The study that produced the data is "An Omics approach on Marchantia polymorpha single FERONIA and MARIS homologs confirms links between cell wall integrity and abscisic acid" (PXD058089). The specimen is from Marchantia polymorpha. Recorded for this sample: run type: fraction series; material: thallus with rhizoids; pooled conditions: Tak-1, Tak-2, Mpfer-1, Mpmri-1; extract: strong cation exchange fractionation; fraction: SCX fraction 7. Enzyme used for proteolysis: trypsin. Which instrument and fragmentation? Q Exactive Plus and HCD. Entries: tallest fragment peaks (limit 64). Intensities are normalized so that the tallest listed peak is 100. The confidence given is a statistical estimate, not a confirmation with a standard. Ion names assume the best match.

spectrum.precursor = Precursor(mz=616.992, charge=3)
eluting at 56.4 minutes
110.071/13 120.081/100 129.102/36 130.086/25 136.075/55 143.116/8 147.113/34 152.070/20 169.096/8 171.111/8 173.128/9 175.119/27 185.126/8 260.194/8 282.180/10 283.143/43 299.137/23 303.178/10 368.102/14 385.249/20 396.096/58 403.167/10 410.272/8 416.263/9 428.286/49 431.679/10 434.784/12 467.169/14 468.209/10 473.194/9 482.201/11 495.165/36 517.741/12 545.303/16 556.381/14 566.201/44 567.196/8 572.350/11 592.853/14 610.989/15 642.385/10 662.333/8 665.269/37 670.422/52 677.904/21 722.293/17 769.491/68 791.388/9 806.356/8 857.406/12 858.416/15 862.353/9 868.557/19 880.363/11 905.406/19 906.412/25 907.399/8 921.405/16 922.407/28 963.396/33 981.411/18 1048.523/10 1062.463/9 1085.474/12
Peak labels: 147.11 (y1), 260.19 (y2), 428.29 (y4), 556.38 (y5), 670.42 (y6), 769.49 (y7), 385.25 (y7^2+), 868.56 (y8), 434.78 (y8^2+), 592.85 (y12^2+), 642.39 (y13^2+), 677.90 (y14^2+), 396.10 (b3), 495.17 (b4), 566.20 (b5), 665.27 (b6), 722.29 (b7), 880.36 (b9), 981.41 (b10), 129.10 (y1-H2O), 130.09 (y1-NH3), 403.17 (b8-H2O^2+), 862.35 (b9-H2O), 431.68 (b9-H2O^2+), 963.40 (b10-H2O), 482.20 (b10-H2O^2+), 1062.46 (b11-H2O), 368.10 (a3), 467.17 (a4), 610.99 (p-H2O^3+), 143.12 (int VA-CO), 169.10 (int PA), 171.11 (int VA), 185.13 (int AI), 282.18 (int PAI), 110.07 (H immonium)
Candidates:
1. C(+39.99)DHVAVGTGTVVNKPAIK (leaning)